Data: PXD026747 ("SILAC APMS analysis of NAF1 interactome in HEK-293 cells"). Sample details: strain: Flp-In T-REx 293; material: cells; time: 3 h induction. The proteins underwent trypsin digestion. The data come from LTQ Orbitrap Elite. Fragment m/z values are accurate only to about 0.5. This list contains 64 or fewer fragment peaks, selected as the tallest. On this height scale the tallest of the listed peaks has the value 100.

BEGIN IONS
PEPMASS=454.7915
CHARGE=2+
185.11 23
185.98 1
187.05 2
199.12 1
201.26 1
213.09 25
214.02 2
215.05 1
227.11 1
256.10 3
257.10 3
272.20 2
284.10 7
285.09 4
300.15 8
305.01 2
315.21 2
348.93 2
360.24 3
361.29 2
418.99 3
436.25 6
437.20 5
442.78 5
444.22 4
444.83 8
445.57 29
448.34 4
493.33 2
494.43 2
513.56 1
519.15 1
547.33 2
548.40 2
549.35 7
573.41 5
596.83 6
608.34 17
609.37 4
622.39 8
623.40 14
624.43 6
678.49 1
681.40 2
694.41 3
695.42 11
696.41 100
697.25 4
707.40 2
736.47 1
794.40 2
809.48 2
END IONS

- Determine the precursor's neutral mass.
  907.568 Da, from (m/z − 1.00728) × 2.

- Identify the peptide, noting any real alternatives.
  #1 VIFTSPIK[+4.0251] | 99%

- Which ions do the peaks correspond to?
    185.11 a2
  213.09 b2
  348.93 y6++
  360.24 b3
  445.57 prec-H2O++
  448.34 y4
  549.35 y5
  696.41 y6
  697.25 y6 isotope